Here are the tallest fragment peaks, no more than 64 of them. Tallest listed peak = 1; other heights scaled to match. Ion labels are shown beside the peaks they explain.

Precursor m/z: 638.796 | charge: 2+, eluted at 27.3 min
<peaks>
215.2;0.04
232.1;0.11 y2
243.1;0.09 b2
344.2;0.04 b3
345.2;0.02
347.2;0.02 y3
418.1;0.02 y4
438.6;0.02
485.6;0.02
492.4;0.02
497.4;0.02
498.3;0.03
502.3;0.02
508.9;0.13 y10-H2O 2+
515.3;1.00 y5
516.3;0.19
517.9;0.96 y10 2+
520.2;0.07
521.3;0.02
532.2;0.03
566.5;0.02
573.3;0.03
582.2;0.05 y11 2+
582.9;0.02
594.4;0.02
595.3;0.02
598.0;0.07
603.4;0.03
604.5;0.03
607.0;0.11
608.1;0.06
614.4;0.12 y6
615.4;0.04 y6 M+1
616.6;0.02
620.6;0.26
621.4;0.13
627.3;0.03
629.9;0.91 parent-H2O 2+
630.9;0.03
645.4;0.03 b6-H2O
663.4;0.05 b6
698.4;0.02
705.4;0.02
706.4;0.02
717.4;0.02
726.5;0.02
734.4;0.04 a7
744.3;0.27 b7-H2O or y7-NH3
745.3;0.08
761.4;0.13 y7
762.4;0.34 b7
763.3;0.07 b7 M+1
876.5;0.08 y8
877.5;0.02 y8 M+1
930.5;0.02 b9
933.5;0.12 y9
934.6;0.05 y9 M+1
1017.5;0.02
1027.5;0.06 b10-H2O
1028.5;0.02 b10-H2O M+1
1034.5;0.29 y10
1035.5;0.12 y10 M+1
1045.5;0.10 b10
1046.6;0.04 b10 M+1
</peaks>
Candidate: IETGDM(ox)VPADGR
Probability: 99%
Other candidates: none close
Elemental formula: C51H85N15O21S
Calculated mass: 1275.5765 Da
Matched intensity: 77%
Bond coverage: 10 of 11
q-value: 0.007

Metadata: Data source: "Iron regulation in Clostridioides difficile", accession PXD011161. The analysed material came from Clostridioides difficile 050-P50-2011. Experimental condition: material: cells (cytoplasmic proteome); genotype: wild type; treatment: low iron; dose: 0.2 µM iron; time: exponential growth phase; medium: Clostridium difficile minimal medium (CDMM). Enzymatic digestion was performed using trypsin. For these measurements the instrument was LTQ Orbitrap Elite and fragmentation was done by CID. Fragments were measured at unit resolution, so match them within 0.5 m/z.